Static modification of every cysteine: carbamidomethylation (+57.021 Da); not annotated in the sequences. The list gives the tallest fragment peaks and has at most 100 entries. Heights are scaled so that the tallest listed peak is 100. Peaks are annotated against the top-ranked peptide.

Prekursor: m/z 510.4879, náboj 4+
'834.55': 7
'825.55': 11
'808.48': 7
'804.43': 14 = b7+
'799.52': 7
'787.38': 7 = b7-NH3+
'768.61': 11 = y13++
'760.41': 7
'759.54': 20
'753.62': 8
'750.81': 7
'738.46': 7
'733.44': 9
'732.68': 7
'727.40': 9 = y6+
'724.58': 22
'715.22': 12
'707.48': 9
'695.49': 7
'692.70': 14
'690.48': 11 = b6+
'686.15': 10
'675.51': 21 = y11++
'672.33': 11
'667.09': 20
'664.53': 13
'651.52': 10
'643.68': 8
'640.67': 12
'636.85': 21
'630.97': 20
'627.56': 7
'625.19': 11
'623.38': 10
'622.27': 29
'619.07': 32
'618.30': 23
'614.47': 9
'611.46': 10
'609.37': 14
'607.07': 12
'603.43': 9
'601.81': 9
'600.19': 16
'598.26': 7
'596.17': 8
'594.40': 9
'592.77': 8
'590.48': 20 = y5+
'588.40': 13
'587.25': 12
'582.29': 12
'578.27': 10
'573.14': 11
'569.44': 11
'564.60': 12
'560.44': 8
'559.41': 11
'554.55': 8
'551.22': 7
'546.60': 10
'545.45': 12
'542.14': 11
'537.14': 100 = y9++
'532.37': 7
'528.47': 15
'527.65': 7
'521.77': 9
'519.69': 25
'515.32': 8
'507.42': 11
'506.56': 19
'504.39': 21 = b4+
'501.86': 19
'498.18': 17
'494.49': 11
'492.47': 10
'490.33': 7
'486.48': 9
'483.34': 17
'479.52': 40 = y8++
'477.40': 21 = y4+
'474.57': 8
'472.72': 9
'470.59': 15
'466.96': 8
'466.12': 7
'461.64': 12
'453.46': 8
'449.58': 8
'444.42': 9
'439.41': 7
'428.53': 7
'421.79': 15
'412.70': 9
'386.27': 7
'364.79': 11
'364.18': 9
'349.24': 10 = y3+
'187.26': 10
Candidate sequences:
1) MKLMADNYDDDHLKSSR, 99%
Modifications: none; Elemental formula: C84H135N25O30S2; Mass error: -1.1 ppm; Share of listed intensity explained: 22%; Taxon: Pogona vitticeps; Measured neutral mass: 2037.922 Da

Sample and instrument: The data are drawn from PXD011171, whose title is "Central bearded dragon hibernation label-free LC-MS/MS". This sample is of Pogona vitticeps origin. The digest was prepared with trypsin. The mass spectrometer was Orbitrap Fusion Lumos. Fragment m/z values are accurate only to about 0.5.